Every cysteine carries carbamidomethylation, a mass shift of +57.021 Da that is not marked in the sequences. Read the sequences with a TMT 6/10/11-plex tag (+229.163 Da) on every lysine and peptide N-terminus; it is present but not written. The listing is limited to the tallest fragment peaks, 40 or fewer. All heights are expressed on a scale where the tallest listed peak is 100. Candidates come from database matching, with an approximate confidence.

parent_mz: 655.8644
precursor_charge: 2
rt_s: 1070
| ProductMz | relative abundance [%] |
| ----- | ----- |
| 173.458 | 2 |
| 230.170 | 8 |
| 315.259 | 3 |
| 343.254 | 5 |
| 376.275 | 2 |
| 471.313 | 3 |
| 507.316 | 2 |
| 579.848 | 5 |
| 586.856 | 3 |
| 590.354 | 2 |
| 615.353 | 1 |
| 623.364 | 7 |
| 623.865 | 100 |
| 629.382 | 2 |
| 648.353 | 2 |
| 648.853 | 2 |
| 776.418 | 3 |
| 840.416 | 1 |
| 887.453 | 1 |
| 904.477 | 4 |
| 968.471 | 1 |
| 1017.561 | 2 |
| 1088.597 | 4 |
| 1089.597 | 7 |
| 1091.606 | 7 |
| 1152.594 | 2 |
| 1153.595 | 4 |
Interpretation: LQGEM[Oxidation]MK
Confidence in the match: 90%
Precursor error: +0.2 ppm; Matched intensity: 72%; Neutral mass: 1309.714 Da; Order not shown by the fragments: G3-M5
Peak labels: 230.17 is cleaved tag, 315.26 is a1, 343.25 is b1, 376.28 is y1, 471.31 is b2, 507.32 is y2, 590.35 is y3-CH4SO, 623.87 is p-CH4SO^2+, 776.42 is y5-CH4SO, 840.42 is y5, 904.48 is y6-CH4SO, 968.47 is y6

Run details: The sample analysed here came from Homo sapiens. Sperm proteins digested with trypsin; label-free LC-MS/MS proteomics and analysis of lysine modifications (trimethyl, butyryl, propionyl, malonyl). Recorded for this sample: material: sperm from semen; clinical group: normal. Protease used: trypsin. The measurements used Orbitrap Fusion as the mass spectrometer and HCD for fragmentation.